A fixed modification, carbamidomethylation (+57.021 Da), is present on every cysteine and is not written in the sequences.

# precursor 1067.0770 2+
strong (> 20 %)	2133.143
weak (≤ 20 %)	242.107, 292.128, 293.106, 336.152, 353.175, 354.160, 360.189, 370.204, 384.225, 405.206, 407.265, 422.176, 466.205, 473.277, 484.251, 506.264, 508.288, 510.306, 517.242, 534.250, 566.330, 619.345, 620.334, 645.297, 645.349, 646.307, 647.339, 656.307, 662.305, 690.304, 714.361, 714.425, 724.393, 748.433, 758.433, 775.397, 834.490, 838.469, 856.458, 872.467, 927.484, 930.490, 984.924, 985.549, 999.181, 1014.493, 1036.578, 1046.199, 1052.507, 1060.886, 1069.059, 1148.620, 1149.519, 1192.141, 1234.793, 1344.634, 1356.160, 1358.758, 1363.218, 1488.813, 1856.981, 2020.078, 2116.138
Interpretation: LYQELQPLYLNLHAYVR 0.99
Monoisotopic mass: 2132.1419 Da; Explained intensity: 68%; Bond coverage: 13 of 16; Protein match: Angiotensin-converting enzyme (Ace, P09470); Protein's organism: Mus musculus; Precursor neutral mass: 2132.139 Da; Order not shown by the fragments: L10-N11, A14-Y15, V16-R17
Assigned peaks:
2133.14 precursor
775.40 b6
1358.76 y11
647.34 b5
985.55 b8
534.25 b4
872.47 b7
508.29 y4
2020.08 y16
1856.98 y15
645.35 y5
405.21 b3
930.49 b15 2+
1488.81 b12
619.35 a5
506.26 a4
1148.62 b9
758.43 y6
714.43 internal-PLYLNL
856.46 y14-NH3 2+

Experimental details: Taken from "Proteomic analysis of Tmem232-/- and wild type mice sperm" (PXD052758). The sample material stems from Mus musculus. Peptides were produced with trypsin as the protease. Instrument used: timsTOF Pro. The software merged each recognised isotope cluster into one peak at charge 1.